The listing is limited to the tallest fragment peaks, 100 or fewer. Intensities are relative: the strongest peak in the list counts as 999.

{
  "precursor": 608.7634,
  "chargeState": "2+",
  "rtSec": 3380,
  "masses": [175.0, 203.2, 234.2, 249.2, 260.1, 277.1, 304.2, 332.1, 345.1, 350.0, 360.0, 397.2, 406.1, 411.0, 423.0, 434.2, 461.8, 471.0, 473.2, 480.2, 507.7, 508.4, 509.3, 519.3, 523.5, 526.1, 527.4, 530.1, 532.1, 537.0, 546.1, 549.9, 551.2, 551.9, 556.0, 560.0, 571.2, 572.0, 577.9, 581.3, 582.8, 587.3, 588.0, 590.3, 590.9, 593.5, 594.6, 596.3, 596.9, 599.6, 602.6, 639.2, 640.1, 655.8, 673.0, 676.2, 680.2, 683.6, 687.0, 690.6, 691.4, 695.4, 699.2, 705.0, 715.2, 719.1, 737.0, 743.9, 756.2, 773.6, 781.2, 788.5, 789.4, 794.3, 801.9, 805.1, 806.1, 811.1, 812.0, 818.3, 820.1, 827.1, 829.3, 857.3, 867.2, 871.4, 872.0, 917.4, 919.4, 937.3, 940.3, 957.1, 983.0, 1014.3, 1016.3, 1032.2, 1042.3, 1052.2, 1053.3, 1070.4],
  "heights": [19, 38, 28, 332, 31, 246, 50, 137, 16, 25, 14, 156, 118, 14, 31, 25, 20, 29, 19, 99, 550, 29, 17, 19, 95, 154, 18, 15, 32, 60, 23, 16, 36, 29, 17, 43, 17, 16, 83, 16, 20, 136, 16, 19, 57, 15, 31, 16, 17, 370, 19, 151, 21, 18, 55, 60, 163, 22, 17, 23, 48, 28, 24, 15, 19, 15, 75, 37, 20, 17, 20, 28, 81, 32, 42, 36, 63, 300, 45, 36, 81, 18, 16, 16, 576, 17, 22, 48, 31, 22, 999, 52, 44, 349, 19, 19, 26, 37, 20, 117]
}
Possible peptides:
* DSFC[Nethylmaleimide]LEYSK	99%
Mods: N-ethylmaleimide on C4; Formula: C54H77N11O19S; Error: +0.4 ppm; Order not fixed by the main ion series: D1-S2, Y7-S8
Fragment assignments: 332.1: b3-H2O; 350.0: b3; 397.2: y3; 507.7: y7²⁺; 526.1: y4; 560.0: b4-H2O; 577.9: b4; 599.6: precursor-H2O²⁺; 639.2: y5; 640.1: y5 M+1; 820.1: b6; 867.2: y6; 1014.3: y7; 1052.2: b8-H2O; 1053.3: b8-H2O M+1; 1070.4: b8

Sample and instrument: Proteins were cut into peptides with trypsin. The mass spectrometer used was Orbitrap Fusion Lumos, with CID as the fragmentation method. Fragment m/z values are accurate only to about 0.5.